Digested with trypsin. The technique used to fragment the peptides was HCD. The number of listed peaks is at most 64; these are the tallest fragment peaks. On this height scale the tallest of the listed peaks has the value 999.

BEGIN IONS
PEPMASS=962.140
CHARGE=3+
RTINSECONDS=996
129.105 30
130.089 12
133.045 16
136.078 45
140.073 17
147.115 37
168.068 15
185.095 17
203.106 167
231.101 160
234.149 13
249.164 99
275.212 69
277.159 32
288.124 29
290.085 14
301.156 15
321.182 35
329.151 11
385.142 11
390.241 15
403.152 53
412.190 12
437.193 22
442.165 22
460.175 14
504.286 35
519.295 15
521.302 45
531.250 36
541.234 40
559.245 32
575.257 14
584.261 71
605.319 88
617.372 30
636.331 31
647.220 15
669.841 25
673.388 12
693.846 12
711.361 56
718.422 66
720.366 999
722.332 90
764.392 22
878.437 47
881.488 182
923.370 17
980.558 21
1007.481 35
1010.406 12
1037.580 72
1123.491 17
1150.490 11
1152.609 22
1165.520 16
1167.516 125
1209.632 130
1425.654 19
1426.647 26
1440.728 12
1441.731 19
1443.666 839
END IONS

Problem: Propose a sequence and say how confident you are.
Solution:
#1 YQC(+57.02)KNYYRLRTEGDGVYTLNDKK: 0.99

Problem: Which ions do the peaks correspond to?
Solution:
129.105	y1-H2O
130.089	y1-NH3
133.045	imm(C(cam))
136.078	imm(Y)
147.115	y1
203.106	internal TE-CO
231.101	internal TE
275.212	y2
288.124	internal TEG
329.151	internal GDGV
390.241	y3
403.152	internal TEGD
504.286	y4
519.295	y9++
605.319	y11++
617.372	y5
669.841	y12++
711.361	y13-H2O++
718.422	y6
720.366	y13++
881.488	y7
980.558	y8
1037.580	y9
1152.609	y10
1209.632	y11

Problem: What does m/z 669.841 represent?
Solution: m/z 669.841 is y12++: the last 12 residues (EGDGVYTLNDKK), charge 2+.